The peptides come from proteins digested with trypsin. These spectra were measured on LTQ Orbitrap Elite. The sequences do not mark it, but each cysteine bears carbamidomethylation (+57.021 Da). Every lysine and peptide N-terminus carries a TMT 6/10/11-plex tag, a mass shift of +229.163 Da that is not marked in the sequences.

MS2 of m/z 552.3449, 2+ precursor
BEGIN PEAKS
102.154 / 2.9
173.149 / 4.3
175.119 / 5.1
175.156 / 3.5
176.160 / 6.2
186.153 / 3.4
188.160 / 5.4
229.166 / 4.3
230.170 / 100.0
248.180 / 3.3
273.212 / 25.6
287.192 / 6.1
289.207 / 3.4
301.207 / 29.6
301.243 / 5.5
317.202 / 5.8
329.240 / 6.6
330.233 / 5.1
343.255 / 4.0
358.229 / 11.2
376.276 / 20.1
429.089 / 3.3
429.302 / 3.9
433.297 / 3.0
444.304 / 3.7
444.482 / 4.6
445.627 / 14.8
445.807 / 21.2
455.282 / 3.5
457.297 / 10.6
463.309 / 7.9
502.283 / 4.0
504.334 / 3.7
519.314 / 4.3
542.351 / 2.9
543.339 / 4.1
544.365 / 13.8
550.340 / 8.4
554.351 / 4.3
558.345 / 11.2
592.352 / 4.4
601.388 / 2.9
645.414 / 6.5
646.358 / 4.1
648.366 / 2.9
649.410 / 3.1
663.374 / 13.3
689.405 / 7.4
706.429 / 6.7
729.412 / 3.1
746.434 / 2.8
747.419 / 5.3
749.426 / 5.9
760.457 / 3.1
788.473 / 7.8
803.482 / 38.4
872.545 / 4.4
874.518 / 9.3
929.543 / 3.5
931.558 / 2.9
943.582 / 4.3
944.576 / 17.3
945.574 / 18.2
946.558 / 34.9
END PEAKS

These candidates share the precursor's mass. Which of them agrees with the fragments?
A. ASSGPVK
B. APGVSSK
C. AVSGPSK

B, i.e. APGVSSK. Matches among the b and y ions: 3 for A, 9 for B and 4 for C.

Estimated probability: 0.99
Peak identities: 230.17 whole tag; 273.21 a1+; 301.21 b1+; 376.28 y1+; 455.28 b3+; 463.31 y2+; 543.34 precursor-H2O++; 550.34 y3+; 554.35 b4+; 649.41 y4+; 689.41 y5-NH3+; 706.43 y5+; 803.48 y6+